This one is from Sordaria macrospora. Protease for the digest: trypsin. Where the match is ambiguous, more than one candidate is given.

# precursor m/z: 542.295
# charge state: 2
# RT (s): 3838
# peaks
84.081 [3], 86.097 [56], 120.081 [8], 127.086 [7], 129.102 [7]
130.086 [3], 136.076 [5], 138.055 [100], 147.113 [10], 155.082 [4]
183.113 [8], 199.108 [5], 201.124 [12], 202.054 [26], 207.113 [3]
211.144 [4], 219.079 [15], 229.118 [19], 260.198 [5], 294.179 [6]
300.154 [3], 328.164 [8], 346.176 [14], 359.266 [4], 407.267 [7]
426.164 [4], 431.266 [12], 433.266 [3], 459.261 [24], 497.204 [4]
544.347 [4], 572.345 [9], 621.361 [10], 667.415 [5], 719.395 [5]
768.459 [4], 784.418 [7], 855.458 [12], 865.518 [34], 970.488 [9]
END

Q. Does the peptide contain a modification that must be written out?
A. No, there is none to report.

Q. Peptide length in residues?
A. The peptide has 9 residues.

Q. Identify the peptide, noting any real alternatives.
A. LDWPITNPK (probable, 85%) or AM[Oxidation]PTFIIFK (unlikely, 10%)

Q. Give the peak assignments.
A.
imm K-NH3 84.081
imm L/I 86.097
y1-H2O 129.102
y1-NH3 130.086
y1 147.113
a2 201.124
b2 229.118
y4 459.261
y5 572.345
y7 855.458
y8 970.488

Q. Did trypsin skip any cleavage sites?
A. Missed cleavages: none.

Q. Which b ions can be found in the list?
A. b2.